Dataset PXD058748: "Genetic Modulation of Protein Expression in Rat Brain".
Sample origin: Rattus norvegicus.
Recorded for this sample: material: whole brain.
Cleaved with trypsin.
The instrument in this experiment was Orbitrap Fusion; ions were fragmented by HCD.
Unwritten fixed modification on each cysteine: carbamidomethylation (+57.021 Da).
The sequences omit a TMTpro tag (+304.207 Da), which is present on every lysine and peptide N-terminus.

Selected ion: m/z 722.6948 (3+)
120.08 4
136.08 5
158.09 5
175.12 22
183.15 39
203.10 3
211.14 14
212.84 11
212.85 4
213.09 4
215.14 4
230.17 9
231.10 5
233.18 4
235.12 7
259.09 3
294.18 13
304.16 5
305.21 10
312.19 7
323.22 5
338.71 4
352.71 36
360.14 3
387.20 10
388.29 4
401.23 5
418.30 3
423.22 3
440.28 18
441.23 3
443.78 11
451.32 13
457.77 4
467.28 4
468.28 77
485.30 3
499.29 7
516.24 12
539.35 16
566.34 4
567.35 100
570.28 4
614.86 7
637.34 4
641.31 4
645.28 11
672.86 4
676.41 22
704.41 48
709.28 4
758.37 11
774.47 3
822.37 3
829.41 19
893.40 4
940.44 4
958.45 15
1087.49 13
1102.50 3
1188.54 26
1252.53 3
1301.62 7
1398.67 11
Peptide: YVHPLTEEAIEEM[Oxidation]ER (confident, 99%)
Calculated monoisotopic mass: 2165.0635 Da; Mass error: -0.4 ppm; Explained intensity: 86%; Backbone bonds with an ion: 10 of 14; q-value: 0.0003; Observed mass: 2165.063 Da
Peaks accounted for:
120.08 4 unassigned
136.08 5 Imm-Y
158.09 5 y1-NH3
175.12 22 y1
183.15 39 int(PL-CO)
203.10 3 int(TE-CO)
211.14 14 int(PL)
212.84 11 unassigned
212.85 4 unassigned
213.09 4 int(TE-H2O)
215.14 4 int(LT)
230.17 9 unassigned
231.10 5 int(TE)
233.18 4 unassigned
235.12 7 int(HP)
259.09 3 int(EE)
294.18 13 int(PLT-H2O)
304.16 5 y2
305.21 10 whole tag
312.19 7 int(PLT)
323.22 5 unassigned
338.71 4 unassigned
352.71 36 b3^2
360.14 3 int(TEE)
387.20 10 y3-CH4SO
388.29 4 unassigned
401.23 5 b4^2
418.30 3 unassigned
423.22 3 unassigned
440.28 18 a1
441.23 3 int(PLTE)
443.78 11 unassigned
451.32 13 unassigned
457.77 4 b5^2
467.28 4 unassigned
468.28 77 b1
485.30 3 unassigned
499.29 7 b6-H2O^2
516.24 12 y4-CH4SO
539.35 16 a2
566.34 4 unassigned
567.35 100 b2
570.28 4 int(PLTEE)
614.86 7 unassigned
637.34 4 b8^2
641.31 4 int(PLTEEA)
645.28 11 y5-CH4SO
672.86 4 b9^2
676.41 22 a3
704.41 48 b3
709.28 4 y5
758.37 11 y6-CH4SO
774.47 3 unassigned
822.37 3 y6
829.41 19 y7-CH4SO
893.40 4 y7
940.44 4 unassigned
958.45 15 y8-CH4SO
1087.49 13 y9-CH4SO
1102.50 3 unassigned
1188.54 26 y10-CH4SO
1252.53 3 y10
1301.62 7 y11-CH4SO
1398.67 11 y12-CH4SO